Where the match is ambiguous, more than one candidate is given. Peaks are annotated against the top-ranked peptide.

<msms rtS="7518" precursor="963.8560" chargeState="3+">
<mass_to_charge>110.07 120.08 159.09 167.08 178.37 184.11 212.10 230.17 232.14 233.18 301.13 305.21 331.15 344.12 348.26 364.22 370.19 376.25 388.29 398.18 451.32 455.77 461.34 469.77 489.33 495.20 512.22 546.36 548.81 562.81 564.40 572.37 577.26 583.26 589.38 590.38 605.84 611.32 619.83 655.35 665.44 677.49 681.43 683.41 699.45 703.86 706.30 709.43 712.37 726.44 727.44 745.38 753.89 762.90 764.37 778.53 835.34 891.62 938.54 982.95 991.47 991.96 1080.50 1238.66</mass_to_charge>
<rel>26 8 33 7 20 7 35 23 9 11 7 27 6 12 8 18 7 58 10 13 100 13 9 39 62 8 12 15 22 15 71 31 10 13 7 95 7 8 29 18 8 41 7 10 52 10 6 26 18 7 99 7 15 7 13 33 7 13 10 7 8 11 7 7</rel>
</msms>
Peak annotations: 110.07: immonium H | 159.09: immonium W | 184.11: PN-CO internal | 212.10: PN internal | 301.13: NW internal | 305.21: intact tag | 344.12: NND internal | 348.26: a1 | 364.22: b4++ | 376.25: b1 | 398.18: PNW internal | 451.32: y1 | 461.34: a2 | 469.77: b6++ | 489.33: b2 | 512.22: PNWN internal | 562.81: b7++ | 564.40: y2 | 572.37: b3-H2O | 583.26: PNWNA internal | 590.38: b3 | 611.32: b8-NH3++ | 619.83: b8++ | 655.35: b9++ | 677.49: y3 | 699.45: a4 | 703.86: b10-NH3++ | 709.43: b4-H2O | 712.37: b10++ | 727.44: b4 | 753.89: b11-H2O++ | 762.90: b11++ | 778.53: y4 | 891.62: y5 | 938.54: b6 | 991.47: b15-NH3++ | 991.96: b15-NH3++ isotope | 1238.66: b8
Proposed sequence: (tmtpro)-AITHPNWNANTMNNDLTLLK(tmtpro)
Posterior probability: 99%
Calculated monoisotopic mass: 2888.5464 Da; Mass error: -0.1 ppm; Share of listed intensity explained: 81%; Bonds covered: 15 of 19; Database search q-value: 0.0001; Source protein: Chymopasin (Ctrl, Q9ER05); Position in protein: 107-126; Taxon: Mus musculus; Observed mass: 2888.546 Da

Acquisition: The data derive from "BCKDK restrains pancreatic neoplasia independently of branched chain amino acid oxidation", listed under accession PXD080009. The sample material stems from Mus musculus. Conditions of this sample: material: pancreas tissue; extract: phosphopeptide enrichment (Fe-NTA). Digestion was done with trypsin. Instrument: Orbitrap Fusion Lumos (fragmentation by HCD).